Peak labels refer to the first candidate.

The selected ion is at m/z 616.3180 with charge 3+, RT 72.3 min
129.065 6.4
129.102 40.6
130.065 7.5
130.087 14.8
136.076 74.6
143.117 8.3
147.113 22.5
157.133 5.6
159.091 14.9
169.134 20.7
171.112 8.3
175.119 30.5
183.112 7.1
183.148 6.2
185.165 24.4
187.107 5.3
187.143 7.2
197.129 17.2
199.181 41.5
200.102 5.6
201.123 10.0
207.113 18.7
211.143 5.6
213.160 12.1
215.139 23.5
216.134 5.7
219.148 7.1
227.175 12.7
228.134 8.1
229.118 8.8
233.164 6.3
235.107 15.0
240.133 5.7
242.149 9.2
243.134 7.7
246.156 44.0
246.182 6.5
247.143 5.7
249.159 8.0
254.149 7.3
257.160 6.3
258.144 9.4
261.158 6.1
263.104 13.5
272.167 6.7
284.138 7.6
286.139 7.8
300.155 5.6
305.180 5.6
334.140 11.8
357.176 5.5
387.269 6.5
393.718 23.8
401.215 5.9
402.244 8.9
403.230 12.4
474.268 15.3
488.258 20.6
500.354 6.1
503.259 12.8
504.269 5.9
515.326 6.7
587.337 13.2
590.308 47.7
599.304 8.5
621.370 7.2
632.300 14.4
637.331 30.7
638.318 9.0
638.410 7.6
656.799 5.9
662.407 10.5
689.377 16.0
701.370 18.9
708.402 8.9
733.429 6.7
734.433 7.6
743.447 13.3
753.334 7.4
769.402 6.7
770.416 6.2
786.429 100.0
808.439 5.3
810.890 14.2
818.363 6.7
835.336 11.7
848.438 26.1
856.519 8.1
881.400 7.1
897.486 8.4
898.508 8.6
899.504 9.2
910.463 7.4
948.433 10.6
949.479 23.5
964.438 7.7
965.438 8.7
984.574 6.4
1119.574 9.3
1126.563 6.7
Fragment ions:
175.119 y1
402.244 y3
590.308 y5
689.377 y6
786.429 y7
393.718 y7++
263.104 b2
334.140 b3
948.433 b9
257.160 y2-NH3
769.402 y7-NH3
235.107 a2
254.149 internal PVG
300.155 internal DAL
Peptide candidates:
#1 FDALSDGELLPVGMQVR (confident)
Modifications: none
Theoretical neutral mass: 1845.9295 Da
Error: +1.5 ppm
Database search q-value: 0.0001

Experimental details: This one is from Maribacter sp. MAR_2009_72. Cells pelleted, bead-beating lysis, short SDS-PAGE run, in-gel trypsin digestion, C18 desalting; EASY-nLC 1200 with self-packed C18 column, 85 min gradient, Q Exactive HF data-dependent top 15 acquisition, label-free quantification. Sample details: strain: MAR_2009_72 (DSM 29384); material: cells; medium: HaHa_100V with 0.3 g/L casamino acids; treatment: galactose; dose: 2 g/L; time: harvest at OD600 0.25. The proteins had been digested by trypsin. The mass spectrometer used was Q Exactive HF, with HCD as the fragmentation method.